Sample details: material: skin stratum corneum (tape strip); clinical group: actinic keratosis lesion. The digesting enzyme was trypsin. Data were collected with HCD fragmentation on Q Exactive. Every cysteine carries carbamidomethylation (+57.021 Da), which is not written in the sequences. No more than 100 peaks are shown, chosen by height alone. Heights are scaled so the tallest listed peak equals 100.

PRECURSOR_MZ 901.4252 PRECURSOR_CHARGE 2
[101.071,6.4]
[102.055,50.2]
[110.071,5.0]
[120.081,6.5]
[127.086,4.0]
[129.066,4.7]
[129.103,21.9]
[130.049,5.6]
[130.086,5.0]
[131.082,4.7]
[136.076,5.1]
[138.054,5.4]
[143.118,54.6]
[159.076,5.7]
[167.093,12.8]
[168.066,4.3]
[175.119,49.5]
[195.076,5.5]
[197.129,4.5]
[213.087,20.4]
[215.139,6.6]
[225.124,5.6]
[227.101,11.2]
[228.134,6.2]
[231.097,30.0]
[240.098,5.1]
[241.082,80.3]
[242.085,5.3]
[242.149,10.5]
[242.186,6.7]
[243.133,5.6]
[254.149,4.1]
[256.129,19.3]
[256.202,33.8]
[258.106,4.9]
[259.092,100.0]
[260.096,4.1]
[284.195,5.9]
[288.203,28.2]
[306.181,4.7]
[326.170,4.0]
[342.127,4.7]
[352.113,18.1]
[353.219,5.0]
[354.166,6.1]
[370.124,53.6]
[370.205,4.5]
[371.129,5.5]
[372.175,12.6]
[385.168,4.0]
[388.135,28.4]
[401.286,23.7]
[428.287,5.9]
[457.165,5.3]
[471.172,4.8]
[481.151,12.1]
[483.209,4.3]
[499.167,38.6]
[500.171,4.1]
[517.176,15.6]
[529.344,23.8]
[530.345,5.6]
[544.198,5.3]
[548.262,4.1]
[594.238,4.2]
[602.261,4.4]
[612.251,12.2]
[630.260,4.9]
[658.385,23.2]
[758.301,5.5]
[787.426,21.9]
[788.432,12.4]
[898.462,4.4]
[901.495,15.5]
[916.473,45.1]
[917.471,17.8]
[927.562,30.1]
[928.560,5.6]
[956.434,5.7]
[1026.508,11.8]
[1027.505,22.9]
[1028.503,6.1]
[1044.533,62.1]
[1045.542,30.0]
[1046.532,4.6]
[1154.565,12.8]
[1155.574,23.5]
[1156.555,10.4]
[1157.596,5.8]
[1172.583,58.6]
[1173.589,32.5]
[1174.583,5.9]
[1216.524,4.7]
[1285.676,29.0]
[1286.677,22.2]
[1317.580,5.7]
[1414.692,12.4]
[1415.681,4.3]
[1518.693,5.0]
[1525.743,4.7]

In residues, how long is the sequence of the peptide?
14 amino acid residues.

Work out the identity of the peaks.
y1 +R: 175.119
y2 +L: 288.203
y3 +L: 401.286
y4 +Q: 529.344
y5 +E: 658.385
y6 +E: 787.426
y7 +E: 916.473
y8 +Q: 1044.533
y9 +Q: 1172.583
y10 +L: 1285.676
b2 +EE: 259.092
b3 +E: 388.135
b4 +E: 517.176
b5 +L: 630.260
y7-18: 898.462
y8-18: 1026.508
y8-17: 1027.505
y9-18: 1154.565
y9-17: 1155.574
y12-18: 1525.743
b2-18: 241.082
b3-18: 370.124
b4-18: 499.167
b5-18: 612.251
a1: 102.055
a2: 231.097
int EL-28: 215.139
int EL-18: 225.124
int QE-18: 240.098
int LQ: 242.149
int EL: 243.133
int QE: 258.106
int EEL-18: 354.166
int LQQ: 370.205
int EEL: 372.175
Q immonium: 101.071
b2-18 13C: 242.085
b2 13C: 260.096
b3-18 13C: 371.129
b4-18 13C: 500.171
y4 13C: 530.345
y6 13C: 788.432
y7 13C: 917.471
y8-17 13C: 1028.503
y8 13C: 1045.542
y9 13C: 1173.589
y9 13C2: 1174.583
y10 13C: 1286.677

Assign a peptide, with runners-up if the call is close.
{"EEEELQQEEEQLLR": 0.99}

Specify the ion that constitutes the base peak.
The peak at m/z 259.092 is b2: the first 2 residues (EE), charge 1+.

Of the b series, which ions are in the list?
b2, b3, b4 and b5.

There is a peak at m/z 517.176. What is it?
Ion: b4. m/z: 517.176. Corresponds to the first 4 residues (EEEE), charge 1+.